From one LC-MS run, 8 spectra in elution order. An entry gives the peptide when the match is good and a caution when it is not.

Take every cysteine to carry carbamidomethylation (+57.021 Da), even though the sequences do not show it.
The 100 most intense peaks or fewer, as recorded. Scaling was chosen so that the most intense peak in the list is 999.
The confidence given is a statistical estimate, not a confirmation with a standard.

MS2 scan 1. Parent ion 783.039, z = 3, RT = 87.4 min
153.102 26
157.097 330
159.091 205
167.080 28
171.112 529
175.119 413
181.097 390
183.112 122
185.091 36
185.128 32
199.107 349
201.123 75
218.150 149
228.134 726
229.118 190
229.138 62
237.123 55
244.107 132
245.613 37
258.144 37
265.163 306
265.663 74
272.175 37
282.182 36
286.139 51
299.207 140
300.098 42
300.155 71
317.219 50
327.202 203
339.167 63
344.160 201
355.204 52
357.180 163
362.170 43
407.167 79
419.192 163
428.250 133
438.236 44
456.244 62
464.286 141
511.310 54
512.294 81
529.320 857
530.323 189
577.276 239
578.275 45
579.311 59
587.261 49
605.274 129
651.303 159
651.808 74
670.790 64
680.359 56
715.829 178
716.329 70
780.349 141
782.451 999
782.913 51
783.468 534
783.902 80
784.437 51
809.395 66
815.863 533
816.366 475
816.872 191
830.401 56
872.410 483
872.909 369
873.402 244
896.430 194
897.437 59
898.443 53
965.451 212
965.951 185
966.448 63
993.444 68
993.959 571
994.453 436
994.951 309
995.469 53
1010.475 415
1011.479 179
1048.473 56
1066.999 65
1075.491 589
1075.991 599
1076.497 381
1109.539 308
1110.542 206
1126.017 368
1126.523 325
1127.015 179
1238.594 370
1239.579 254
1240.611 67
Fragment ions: none
Best hit: no confident match
Observed mass: 2346.095 Da

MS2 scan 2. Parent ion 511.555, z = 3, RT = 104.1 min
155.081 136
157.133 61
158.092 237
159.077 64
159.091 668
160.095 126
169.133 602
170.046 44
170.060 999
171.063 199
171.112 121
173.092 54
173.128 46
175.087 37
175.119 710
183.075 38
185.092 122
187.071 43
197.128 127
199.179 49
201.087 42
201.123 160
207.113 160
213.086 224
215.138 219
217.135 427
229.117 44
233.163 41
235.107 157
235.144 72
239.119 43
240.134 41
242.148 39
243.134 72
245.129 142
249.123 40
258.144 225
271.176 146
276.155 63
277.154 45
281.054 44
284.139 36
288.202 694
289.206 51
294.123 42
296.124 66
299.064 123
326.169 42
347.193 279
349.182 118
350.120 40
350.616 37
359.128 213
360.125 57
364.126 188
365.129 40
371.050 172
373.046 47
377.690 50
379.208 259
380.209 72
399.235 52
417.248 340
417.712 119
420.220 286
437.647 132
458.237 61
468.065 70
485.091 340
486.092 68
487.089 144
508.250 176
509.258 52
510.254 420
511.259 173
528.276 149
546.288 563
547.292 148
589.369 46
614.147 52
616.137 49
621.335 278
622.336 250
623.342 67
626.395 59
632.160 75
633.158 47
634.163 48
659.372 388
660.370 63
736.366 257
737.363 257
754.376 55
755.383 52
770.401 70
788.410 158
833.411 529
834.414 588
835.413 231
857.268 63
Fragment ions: none
Best hit: unassigned
Observed mass: 1531.643 Da

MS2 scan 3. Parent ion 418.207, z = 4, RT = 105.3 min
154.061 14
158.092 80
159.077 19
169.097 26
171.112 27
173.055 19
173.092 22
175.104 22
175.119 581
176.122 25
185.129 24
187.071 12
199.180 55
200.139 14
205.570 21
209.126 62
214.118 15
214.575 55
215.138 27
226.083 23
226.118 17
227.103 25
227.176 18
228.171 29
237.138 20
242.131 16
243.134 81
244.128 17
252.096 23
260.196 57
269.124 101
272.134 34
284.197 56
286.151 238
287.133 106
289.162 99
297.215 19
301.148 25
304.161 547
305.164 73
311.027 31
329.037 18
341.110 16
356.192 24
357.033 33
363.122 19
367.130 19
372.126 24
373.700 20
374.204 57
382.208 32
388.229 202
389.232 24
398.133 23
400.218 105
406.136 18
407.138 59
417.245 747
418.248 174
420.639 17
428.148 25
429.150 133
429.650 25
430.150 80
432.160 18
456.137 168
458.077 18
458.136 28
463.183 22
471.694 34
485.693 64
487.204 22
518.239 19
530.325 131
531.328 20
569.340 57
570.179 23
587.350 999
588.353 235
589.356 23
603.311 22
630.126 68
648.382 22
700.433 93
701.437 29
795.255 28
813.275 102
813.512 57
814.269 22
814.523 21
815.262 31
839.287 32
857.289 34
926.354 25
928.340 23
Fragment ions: none
Best hit: no peptide assigned
Observed mass: 1668.799 Da

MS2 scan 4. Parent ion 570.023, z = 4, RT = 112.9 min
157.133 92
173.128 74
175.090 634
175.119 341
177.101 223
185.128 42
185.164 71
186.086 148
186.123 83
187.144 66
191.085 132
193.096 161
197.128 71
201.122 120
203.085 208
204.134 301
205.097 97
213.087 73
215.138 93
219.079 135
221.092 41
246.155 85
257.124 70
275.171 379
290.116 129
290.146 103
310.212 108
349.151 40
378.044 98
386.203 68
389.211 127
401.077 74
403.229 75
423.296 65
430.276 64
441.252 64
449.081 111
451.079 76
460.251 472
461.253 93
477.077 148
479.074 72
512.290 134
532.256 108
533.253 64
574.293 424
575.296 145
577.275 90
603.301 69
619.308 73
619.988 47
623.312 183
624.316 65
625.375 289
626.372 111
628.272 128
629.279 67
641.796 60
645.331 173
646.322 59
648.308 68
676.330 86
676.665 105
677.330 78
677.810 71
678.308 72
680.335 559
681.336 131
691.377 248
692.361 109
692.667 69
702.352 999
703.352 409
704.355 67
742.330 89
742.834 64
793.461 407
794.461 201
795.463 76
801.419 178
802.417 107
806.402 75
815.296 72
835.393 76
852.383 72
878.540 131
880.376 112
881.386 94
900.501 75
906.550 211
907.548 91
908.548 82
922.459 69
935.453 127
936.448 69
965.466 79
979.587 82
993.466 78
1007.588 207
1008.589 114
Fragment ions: none
Best hit: no reliable match
Observed mass: 2276.063 Da
Seems to contain ions of: LPVLMAPALVGAGQVDR, 3+, precursor 569.66. Ions: y1+ = 175.12; y2+ = 290.15; b3+ = 310.21; y3+ = 389.21; b4+ = 423.30; y5+ = 574.29; b6+ = 625.38; y6+ = 645.33; y7+ = 702.35; b8+ = 793.46; y8+ = 801.42; b9+ = 906.55

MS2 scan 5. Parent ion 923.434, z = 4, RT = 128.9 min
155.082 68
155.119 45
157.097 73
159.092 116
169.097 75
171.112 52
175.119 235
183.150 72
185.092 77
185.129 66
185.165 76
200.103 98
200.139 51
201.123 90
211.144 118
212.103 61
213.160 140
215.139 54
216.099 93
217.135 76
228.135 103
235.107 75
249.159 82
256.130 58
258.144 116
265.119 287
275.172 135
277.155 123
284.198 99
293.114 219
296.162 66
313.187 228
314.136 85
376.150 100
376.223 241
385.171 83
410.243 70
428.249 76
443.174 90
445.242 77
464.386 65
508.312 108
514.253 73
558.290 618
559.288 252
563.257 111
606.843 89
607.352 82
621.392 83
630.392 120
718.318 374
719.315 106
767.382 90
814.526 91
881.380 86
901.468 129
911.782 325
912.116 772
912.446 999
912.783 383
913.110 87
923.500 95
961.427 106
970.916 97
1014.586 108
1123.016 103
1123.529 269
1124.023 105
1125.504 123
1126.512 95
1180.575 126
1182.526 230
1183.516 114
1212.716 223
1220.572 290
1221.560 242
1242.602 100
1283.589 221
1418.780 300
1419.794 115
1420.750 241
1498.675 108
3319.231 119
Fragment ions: y2+ = 275.17; y5+ = 558.29; y6+ = 718.32; y7+ = 881.38; y9+ = 1125.50; y9++ = 563.26; y10+ = 1182.53; y14+ = 1498.68; y19++ = 970.92; b2+ = 293.11; b8+ = 901.47; y2-NH3+ = 258.14; b3-H2O+ = 376.15; a2+ = 265.12; internal GAS = 216.10; internal TGP = 256.13; internal TPP = 296.16; internal PCGGA = 443.17; internal PPTLV = 508.31; y5+ isotope = 559.29; y9+ isotope = 1126.51
Best hit: EYTPPTLVLFSQVTSSPCGGASGATGPFYCPADQK (90%)
Bonds covered: 10 of 34
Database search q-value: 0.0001
Observed mass: 3689.707 Da

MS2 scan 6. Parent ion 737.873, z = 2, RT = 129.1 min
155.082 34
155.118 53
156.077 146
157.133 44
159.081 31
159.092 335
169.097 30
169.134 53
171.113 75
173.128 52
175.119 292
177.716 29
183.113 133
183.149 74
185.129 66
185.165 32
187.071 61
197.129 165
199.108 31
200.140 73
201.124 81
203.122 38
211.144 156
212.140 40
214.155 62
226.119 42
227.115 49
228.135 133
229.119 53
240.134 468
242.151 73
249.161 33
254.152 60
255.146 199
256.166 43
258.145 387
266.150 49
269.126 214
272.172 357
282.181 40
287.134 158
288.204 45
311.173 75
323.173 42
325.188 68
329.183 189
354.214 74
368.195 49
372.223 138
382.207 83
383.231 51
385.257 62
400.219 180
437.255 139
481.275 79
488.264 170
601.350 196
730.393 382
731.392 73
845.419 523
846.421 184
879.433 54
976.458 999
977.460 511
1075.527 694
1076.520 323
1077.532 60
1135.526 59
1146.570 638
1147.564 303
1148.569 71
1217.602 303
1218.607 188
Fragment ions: none
Best hit: not identified
Observed mass: 1473.731 Da

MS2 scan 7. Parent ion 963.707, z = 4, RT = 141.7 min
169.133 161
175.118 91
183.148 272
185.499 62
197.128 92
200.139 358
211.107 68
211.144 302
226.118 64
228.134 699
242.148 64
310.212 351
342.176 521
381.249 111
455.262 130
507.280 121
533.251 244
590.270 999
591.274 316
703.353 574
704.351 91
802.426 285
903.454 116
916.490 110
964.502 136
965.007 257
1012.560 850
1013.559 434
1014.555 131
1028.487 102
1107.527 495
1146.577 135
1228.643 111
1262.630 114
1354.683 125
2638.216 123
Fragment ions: none
Best hit: not identified
Observed mass: 3850.799 Da

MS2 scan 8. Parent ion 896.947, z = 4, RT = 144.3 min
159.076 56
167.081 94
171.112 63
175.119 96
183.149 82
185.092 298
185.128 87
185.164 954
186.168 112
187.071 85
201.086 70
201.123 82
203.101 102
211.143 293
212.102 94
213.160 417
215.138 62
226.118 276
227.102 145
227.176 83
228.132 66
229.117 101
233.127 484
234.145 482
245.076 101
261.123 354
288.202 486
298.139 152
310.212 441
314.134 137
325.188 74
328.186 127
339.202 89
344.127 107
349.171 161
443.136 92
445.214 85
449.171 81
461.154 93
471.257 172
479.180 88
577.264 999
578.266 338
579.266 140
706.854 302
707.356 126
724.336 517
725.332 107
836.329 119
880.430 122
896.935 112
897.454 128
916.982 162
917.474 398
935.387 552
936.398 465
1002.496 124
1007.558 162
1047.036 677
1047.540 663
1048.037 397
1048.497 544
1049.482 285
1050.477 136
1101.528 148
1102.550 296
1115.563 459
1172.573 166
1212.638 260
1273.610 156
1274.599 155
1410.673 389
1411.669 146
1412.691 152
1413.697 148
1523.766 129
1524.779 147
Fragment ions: y2+ = 234.15; y3+ = 349.17; y5+ = 577.26; y6+ = 724.34; y9+ = 1101.53; y10+ = 1172.57; y11+ = 1273.61; y12+ = 1410.67; y13+ = 1523.77; y16++ = 916.98; y18++ = 1047.04; b2+ = 213.16; b3+ = 328.19; y19-H2O++ = 1102.55; a2+ = 185.16; internal PL-CO = 183.15; internal TT-H2O = 185.09; internal ID-CO = 201.12; internal TT = 203.10; internal PL = 211.14; internal IT = 215.14; internal EP = 227.10; internal LI = 227.18; internal ID = 229.12; internal PY-CO = 233.13; internal DE = 245.08; internal PY = 261.12; internal PLV = 310.21; internal PMD = 344.13; internal DEDT = 461.15; internal PYPL = 471.26; internal DTFD = 479.18; a2+ isotope = 186.17; y5+ isotope = 578.27; y5+ 2nd isotope = 579.27; y6+ isotope = 725.33; y18++ isotope = 1047.54; y18++ 2nd isotope = 1048.04; y12+ isotope = 1411.67; y13+ isotope = 1524.78
Best hit: VIDEDTFDLITTEPYPLVLHTATYIFPMDSK (99%)
Bonds covered: 13 of 30
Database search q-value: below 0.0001
Observed mass: 3583.759 Da

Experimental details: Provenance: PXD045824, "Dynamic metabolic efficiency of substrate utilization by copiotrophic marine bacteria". The study's record names Alteromonas macleodii and Ruegeria pomeroyi DSS-3. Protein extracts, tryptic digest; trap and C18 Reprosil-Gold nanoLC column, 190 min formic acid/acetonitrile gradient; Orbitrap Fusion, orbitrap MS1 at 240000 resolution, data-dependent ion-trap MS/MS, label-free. Conditions of this sample: strain: DSS-3; material: cells; medium: acetate. Proteins were digested with trypsin. Mass spectrometer: Orbitrap Fusion.